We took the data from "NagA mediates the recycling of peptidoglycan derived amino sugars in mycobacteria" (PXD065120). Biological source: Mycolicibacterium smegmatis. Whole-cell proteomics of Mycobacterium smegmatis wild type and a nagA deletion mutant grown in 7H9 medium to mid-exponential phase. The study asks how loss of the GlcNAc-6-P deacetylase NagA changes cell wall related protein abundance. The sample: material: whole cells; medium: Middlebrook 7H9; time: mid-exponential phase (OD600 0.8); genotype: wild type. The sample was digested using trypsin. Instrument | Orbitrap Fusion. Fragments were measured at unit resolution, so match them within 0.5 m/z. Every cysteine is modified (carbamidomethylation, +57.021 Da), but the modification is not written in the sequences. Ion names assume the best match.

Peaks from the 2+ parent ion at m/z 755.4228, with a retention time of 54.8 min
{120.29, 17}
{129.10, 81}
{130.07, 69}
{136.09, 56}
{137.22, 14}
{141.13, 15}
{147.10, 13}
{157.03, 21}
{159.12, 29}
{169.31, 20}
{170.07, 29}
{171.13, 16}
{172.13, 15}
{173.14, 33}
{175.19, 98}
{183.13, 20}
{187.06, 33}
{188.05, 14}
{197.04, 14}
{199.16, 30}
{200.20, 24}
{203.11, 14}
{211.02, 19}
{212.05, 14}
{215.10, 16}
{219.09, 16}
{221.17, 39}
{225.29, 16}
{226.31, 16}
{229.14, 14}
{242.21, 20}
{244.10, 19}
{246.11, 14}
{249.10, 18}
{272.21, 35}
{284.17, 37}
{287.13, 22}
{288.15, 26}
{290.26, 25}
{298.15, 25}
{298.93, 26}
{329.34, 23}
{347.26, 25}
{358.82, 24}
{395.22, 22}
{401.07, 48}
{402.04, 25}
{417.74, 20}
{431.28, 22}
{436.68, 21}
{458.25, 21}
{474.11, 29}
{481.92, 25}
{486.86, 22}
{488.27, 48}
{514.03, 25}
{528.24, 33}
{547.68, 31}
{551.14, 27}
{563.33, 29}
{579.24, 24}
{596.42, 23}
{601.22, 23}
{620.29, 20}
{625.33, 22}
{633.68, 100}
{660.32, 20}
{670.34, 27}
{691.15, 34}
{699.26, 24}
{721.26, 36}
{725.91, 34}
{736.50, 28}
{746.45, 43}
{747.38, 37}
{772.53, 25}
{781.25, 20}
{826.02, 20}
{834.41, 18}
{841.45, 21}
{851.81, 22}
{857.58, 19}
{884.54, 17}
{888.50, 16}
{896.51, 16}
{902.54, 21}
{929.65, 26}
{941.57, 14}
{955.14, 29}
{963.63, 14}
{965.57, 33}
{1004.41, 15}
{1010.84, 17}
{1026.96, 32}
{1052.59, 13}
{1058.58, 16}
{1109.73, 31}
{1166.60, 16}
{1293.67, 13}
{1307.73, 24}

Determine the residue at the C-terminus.
Arginine [R].

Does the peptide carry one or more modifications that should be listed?
No.

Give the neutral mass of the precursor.
1508.831 Da [(m/z − 1.00728) × 2].

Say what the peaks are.
175.19 y1; 401.07 b3; 458.25 y4; 625.33 b5-NH3; 633.68 y11++; 691.15 y12++; 746.45 precursor-H2O++; 834.41 b7-H2O; 965.57 b8; 1052.59 b9; 1109.73 y10

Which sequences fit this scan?
EDRLQIPISSPVR [very likely]

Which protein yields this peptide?
mannose-6-phosphate isomerase (manA, I7G517), residues 112 to 124.

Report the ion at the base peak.
The peak at m/z 633.68 is y11++: the last 11 residues (RLQIPISSPVR), charge 2+.

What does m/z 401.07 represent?
m/z 401.07 is due to b3, that is, the first 3 residues (EDR), charge 1+.